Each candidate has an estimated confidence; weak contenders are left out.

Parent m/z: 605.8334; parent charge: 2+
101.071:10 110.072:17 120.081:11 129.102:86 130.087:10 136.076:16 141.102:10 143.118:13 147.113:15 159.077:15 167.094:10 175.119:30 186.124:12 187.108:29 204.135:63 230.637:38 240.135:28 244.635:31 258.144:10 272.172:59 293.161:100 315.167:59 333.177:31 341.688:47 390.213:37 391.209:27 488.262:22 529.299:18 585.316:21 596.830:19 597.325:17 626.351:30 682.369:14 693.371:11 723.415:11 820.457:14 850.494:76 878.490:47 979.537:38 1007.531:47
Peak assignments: y1 +K[Carbamidomethyl] = 204.14; y2 +E = 333.18; y4 +PV = 529.30; y5 +P = 626.35; y7 +PP = 820.46; b3 +RFS = 391.21; b4 +P = 488.26; b5 +P = 585.32; b5++ = 293.16; b6 +P = 682.37; b6++ = 341.69; b7++ +P = 390.21; b8 +V = 878.49; b9 +E = 1007.53; y1-H2O = 186.12; y1-NH3 = 187.11; y2-H2O = 315.17; a8 = 850.49; a9 = 979.54; parent-H2O++ = 596.83; parent-NH3++ = 597.33; imm F = 120.08
Suggested sequence: RFSPPPPVEK[Carbamidomethyl]
Match probability: 0.65
Not ruled out: RFSPPPPVE[Carbamidomethyl]K (confidence 0.10)
These differ only in where the modification sits.

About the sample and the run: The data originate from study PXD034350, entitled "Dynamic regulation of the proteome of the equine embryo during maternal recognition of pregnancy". Sample species: Equus caballus. The sample: material: embryo (conceptus). Digestion enzyme: trypsin. Recorded with HCD fragmentation (instrument: Q Exactive HF).